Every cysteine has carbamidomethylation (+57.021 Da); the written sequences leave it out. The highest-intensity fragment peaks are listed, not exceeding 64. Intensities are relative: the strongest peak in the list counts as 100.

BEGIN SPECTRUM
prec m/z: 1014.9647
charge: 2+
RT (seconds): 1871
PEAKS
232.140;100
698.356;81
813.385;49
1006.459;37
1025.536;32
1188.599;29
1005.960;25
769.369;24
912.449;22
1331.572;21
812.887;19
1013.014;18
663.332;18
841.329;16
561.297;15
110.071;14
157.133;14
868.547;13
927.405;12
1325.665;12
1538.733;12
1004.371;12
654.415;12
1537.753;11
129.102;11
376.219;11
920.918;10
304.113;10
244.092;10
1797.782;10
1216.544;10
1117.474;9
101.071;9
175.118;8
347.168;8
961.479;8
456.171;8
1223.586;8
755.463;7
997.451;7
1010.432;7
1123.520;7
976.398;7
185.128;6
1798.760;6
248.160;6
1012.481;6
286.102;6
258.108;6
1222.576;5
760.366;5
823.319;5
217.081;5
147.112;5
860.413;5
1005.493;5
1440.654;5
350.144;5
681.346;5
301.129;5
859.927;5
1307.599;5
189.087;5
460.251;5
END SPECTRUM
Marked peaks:
  232.140 y2
  698.356 y6
  813.385 y7
  1006.459 p-NH3²⁺
  1025.536 y9
  1188.599 y10
  1005.960 p-H2O²⁺
  769.369 y13²⁺
  912.449 y8
  1331.572 b12
  812.887 y14²⁺
  663.332 y11²⁺
  841.329 b8
  561.297 y5
  110.071 H immonium
  1325.665 y11
  1537.753 y13
  376.219 internal YLV
  920.918 y16²⁺
  304.113 internal SSE
  1797.782 b16
  1216.544 b11
  1117.474 b10
  175.118 y1
  347.168 y3
  286.102 internal SSE-H2O
  258.108 b3-H2O
  760.366 y13-H2O²⁺
  823.319 b8-H2O
  217.081 internal SE
  350.144 internal PDH
  301.129 internal HY
  189.087 b2
  460.251 y4
Leading candidate: TSSESPDHYLVDHTLDGR (99%)
Modifications: none | Molecular formula: C85H129N25O33 | Calculated mass: 2027.9185 Da | Cleavages seen: 14 of 17 | Protein match: Fatty acid synthase (FASN, P49327) | Position in protein: 866-883

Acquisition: Organism of origin: Homo sapiens. Fragment ions were generated by HCD.